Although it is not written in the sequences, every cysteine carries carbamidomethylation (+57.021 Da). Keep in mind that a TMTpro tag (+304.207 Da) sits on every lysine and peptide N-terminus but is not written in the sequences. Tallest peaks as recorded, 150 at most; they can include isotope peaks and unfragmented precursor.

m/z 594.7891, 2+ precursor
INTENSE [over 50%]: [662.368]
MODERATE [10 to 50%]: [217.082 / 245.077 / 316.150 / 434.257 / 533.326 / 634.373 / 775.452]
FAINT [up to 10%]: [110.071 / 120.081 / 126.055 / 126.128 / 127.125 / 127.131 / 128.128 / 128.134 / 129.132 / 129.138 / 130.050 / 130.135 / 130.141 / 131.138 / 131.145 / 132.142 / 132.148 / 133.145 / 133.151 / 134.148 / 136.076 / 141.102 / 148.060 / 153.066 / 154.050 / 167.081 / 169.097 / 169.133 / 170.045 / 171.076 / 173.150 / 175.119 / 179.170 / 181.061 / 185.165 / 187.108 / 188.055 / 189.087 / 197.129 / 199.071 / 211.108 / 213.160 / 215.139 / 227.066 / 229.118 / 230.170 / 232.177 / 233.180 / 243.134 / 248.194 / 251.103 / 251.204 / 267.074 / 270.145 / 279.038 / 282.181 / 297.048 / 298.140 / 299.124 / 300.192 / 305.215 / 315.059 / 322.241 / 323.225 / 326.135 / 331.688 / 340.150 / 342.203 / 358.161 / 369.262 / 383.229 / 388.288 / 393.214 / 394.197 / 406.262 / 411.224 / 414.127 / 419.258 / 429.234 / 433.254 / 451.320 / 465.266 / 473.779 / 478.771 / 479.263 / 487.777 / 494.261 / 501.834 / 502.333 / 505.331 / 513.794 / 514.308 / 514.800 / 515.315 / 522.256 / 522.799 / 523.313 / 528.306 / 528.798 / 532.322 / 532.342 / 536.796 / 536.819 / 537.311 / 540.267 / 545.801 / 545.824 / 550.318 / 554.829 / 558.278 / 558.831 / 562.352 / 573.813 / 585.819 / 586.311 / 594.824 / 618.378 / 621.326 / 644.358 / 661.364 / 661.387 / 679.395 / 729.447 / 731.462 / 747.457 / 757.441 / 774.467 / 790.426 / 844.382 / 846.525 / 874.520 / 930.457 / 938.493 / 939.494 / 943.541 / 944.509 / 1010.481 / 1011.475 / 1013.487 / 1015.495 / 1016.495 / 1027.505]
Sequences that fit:
- EVELVS[Phospho]E - 99%
Elemental formula: C42[13C]7H83N8[15N]2O21P | Precursor mass error: -0.9 ppm | Bond coverage: 6 of 6 | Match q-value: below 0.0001 | Neutral mass: 1187.564 Da
Ions assigned:
ion	m/z
reporter ion	126.128
reporter ion	127.125
reporter ion	127.131
reporter ion	128.128
reporter ion	128.134
reporter ion	129.132
reporter ion	129.138
y1-H2O	130.050
reporter ion	130.135
reporter ion	130.141
reporter ion	131.138
reporter ion	131.145
reporter ion	132.142
reporter ion	132.148
reporter ion	133.145
reporter ion	133.151
reporter ion	134.148
y1	148.060
LV-CO internal	185.165
VE-H2O internal	211.108
LV internal	213.160
EL-CO internal	215.139
y2-H3PO4	217.082
VE internal	229.118
EL internal	243.134
VS[Phospho] internal	267.074
y2-H2O	297.048
whole tag	305.215
y2	315.059
y3-H3PO4	316.150
VEL internal	342.203
a1	406.262
y3	414.127
y4-H3PO4	429.234
b1	434.257
a2	505.331
b2-H2O	515.315
b2	533.326
p-H3PO4++	545.801
y5-H3PO4	558.278
a3	634.373
b3-H2O	644.358
b3	662.368
a4	747.457
b4-H2O	757.441
b4	775.452
a5	846.525
b5	874.520
b6-H3PO4	943.541

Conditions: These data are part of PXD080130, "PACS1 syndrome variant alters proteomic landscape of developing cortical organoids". The sample material stems from Homo sapiens. The sample: material: cortical organoids. Proteolytic enzyme: trypsin. The spectra come from Orbitrap Fusion Lumos, and fragmentation was by HCD.